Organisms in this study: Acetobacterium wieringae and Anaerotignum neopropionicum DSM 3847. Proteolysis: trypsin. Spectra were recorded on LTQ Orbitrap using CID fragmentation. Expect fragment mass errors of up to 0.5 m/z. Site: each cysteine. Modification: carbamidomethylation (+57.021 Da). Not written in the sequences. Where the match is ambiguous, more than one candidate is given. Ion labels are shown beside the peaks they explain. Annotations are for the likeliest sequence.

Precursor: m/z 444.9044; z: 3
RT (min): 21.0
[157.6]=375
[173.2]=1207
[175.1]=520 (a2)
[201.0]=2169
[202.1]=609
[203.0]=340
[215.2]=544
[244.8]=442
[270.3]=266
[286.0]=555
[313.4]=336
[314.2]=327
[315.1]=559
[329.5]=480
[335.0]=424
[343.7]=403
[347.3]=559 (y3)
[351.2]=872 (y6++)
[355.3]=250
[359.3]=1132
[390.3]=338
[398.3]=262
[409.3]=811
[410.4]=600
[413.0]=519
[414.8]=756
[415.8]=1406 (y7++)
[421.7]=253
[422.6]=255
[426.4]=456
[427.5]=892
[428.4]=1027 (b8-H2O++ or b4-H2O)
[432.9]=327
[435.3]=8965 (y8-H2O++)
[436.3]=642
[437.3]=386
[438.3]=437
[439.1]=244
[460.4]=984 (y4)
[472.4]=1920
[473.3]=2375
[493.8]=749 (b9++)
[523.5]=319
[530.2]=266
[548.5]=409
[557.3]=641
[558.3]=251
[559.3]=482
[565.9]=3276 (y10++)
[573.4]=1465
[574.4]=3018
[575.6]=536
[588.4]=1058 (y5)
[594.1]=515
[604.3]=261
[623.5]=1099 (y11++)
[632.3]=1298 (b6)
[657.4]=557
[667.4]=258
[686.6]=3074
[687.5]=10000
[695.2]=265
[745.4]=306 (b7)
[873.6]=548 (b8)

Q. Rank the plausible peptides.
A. SDDKGEIQLVTK
Chance of being right: 99%
Lower-ranked matches: none

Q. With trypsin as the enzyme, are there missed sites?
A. 1 (after K4).